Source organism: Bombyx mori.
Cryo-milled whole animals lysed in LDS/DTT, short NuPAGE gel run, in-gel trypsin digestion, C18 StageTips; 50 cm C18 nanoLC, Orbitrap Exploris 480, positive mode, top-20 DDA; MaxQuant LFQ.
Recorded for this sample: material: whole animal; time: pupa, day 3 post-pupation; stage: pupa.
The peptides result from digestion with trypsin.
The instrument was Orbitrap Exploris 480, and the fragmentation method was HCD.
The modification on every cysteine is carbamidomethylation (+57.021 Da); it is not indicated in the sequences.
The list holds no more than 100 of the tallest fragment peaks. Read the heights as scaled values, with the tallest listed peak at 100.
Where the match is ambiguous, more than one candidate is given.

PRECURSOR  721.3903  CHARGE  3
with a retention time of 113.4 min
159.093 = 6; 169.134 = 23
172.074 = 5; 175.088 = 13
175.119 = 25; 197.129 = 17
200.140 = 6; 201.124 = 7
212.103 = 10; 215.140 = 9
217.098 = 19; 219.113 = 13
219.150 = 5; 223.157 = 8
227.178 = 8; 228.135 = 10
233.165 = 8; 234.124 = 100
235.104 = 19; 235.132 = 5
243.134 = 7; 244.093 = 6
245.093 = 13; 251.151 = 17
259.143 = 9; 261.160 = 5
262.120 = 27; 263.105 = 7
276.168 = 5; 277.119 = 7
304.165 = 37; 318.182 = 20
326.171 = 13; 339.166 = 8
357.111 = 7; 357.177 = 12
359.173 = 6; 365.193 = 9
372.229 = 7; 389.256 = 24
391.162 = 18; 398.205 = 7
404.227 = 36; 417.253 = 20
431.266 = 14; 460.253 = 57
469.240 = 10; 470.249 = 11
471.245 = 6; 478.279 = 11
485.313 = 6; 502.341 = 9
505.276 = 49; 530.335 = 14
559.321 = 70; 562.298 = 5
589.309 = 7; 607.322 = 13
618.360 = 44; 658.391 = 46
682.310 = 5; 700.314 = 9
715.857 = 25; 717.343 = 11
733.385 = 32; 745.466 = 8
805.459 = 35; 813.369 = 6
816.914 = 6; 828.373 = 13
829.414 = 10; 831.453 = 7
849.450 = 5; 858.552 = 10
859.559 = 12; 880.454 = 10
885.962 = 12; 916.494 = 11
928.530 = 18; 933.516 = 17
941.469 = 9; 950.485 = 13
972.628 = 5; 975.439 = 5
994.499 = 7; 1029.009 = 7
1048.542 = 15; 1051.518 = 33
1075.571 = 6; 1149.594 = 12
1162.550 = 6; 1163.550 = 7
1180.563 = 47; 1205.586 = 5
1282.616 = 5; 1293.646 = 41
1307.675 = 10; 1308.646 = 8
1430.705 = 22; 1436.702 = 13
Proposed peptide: VGFILPVEGTTDQFVVGVER
Conf.: confident, 99%
Mods: none | Monoisotopic mass: 2161.1419 Da | Error: +3.3 ppm | Matched intensity: 30% | Bonds covered: 12 of 19 | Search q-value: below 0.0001 | Species: Bombyx mori
Ions assigned: y5 at 559.321; y4 at 460.253; y6 at 658.391; b3 at 304.165; y7 at 805.459; y1 at 175.119; a4 at 389.256; int(GFI) at 318.182; b4 at 417.253; y8 at 933.516; y9 at 1048.542; int(GFIL) at 431.266; b5 at 530.335; y13 at 1436.702; int(PVE) at 326.171; y10 at 1149.594; y8-NH3 at 916.494; a5 at 502.341; y15 2+ at 816.914; a3 at 276.168
Likely interfering peptide: NFELNIHLEGNFDLTGATR (3+, m/z 721.03): b2 at 262.120; b3 at 391.162; y4 at 404.227; y5 at 505.276; y6 at 618.360; y7 at 733.385; y8 at 880.454; y9 at 994.499; y10 at 1051.518; y11 at 1180.563; y12 at 1293.646; y13 at 1430.705